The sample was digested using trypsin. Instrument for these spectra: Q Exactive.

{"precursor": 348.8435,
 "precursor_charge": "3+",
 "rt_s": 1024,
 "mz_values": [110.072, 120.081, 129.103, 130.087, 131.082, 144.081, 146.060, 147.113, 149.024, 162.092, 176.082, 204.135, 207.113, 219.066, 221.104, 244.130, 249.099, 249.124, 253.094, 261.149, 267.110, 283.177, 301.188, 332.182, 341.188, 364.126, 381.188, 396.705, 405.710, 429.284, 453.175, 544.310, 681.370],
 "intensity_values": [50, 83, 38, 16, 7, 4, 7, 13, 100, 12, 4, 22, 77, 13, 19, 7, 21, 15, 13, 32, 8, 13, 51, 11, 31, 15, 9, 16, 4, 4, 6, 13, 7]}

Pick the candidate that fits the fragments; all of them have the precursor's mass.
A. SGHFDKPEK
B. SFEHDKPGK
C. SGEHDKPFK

B. Matched b and y ions: 1 for A, 8 for B and 1 for C.

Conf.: confident
Fragment matches: y1 147.11; y2 204.14; y3 301.19; y4 429.28; y5 544.31; y6 681.37; y6²⁺ 341.19; y7²⁺ 405.71; y1-H2O 129.10; y1-NH3 130.09; y3-H2O 283.18; y6-H2O²⁺ 332.18; y7-H2O²⁺ 396.71; a2 207.11; internal DK 244.13; internal EH-H2O 249.10; internal HD 253.09; internal EH 267.11; internal HDK 381.19; immonium H 110.07; immonium F 120.08